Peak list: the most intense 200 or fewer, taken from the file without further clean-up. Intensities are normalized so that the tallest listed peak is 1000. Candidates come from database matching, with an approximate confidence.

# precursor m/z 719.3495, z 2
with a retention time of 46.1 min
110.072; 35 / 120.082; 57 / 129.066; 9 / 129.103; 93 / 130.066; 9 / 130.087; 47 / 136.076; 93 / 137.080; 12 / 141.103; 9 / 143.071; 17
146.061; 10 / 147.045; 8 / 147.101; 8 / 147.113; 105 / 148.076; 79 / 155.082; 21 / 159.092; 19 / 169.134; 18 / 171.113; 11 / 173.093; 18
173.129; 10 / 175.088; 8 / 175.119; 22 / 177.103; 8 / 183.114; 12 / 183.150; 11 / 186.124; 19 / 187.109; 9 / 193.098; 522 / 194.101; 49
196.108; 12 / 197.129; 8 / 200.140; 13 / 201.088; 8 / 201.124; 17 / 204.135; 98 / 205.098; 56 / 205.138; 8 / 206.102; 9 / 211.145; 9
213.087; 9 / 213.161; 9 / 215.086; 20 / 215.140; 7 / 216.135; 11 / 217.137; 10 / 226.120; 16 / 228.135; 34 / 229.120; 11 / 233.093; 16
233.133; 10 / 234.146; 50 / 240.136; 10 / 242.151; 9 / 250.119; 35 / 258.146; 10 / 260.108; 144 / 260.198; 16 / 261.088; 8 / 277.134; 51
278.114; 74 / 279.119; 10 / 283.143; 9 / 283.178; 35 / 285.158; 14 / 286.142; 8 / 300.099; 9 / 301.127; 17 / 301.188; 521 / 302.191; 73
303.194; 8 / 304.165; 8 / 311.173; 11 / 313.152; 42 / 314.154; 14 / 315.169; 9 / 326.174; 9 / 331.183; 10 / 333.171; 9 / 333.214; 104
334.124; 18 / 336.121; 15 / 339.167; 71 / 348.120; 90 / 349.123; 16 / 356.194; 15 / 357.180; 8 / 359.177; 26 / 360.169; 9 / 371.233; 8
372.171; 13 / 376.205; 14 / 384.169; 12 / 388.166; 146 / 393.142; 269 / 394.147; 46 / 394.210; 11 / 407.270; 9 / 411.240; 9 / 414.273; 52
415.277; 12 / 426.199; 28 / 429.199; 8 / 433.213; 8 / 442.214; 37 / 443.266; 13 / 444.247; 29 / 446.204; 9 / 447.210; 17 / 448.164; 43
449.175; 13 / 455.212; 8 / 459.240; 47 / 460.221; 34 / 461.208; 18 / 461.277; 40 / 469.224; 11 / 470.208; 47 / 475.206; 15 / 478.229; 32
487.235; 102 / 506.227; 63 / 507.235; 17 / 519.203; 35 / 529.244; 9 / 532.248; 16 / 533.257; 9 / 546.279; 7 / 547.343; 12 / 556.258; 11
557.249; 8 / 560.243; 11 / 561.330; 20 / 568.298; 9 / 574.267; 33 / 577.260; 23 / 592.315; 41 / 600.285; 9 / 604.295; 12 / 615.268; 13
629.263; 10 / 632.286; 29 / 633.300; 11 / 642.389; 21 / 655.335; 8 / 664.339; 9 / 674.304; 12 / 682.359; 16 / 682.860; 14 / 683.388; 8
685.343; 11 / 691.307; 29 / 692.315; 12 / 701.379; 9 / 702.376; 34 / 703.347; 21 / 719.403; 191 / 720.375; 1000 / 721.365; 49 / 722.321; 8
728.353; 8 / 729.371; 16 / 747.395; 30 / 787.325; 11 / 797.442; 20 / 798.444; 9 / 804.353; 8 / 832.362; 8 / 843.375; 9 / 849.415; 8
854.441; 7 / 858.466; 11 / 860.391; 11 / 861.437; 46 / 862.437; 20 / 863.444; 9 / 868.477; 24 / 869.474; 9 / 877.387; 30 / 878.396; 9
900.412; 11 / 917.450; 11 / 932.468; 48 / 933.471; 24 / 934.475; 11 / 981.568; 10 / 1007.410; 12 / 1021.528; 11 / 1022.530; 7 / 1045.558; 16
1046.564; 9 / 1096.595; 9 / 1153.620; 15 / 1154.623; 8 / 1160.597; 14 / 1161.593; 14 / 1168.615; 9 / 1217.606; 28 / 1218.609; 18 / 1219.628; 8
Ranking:
  [+57.0215]-YGDLANWM[+15.9949]IPGK: 85%
  [+57.0215]-YGDLANW[+15.9949]MIPGK: 5%
The peaks do not settle the modification site.
Elemental formula: C65H96N16O19S | Precursor error: +6.0 ppm | Intensity explained: 44% | Bond coverage: 11 of 11 | Neutral mass: 1436.684 Da
Interpreted peaks for the first candidate: y1 = 147.113 | y2 = 204.135 | y3 = 301.188 | y4 = 414.273 | y6 = 747.395 | y7 = 861.437 | y8 = 932.468 | y9 = 1045.558 | y11 = 1217.606 | b2 = 278.114 | b3 = 393.142 | b4 = 506.227 | b5 = 577.260 | b6 = 691.307 | b7 = 877.387 | y1-H2O = 129.103 | y1-NH3 = 130.087 | y2-H2O = 186.124 | y2-NH3 = 187.109 | y3-H2O = 283.178 | y6-CH4SO = 683.388 | y8-CH4SO = 868.477 | b2-H2O = 260.108 | a1 = 193.098 | a2 = 250.119 | a4 = 478.229 | int. PG = 155.082 | int. IP-CO = 183.150 | int. DL-CO = 201.124 | int. IP = 211.145 | int. DL = 229.120 | int. GDL = 286.142 | int. WM[+15.9949] = 334.124 | int. GDLA = 357.180 | int. ANW = 372.171 | int. WM[+15.9949]I = 447.210 | int. NWM[+15.9949] = 448.164 | int. ANWM[+15.9949] = 519.203 | immonium Y = 136.076 | immonium W = 159.092 | immonium Y iso1 = 137.080 | a1 iso1 = 194.101 | y2 iso1 = 205.138 | b2 iso1 = 279.119 | y3 iso1 = 302.191 | y3 iso2 = 303.194 | b3 iso1 = 394.147 | y4 iso1 = 415.277 | b6 iso1 = 692.315 | y7 iso1 = 862.437 | y7 iso2 = 863.444 | y8-CH4SO iso1 = 869.474 | b7 iso1 = 878.396 | y8 iso1 = 933.471 | y8 iso2 = 934.475 | y9 iso1 = 1046.564 | y11 iso1 = 1218.609

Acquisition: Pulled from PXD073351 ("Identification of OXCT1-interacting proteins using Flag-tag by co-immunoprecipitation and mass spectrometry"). This one is from Homo sapiens. Sample details: strain: Huh7; material: cells; extract: Flag immunoprecipitate, in-gel trypsin digest. Protein cleavage by trypsin. How were the spectra acquired? On Q Exactive HF-X, using HCD.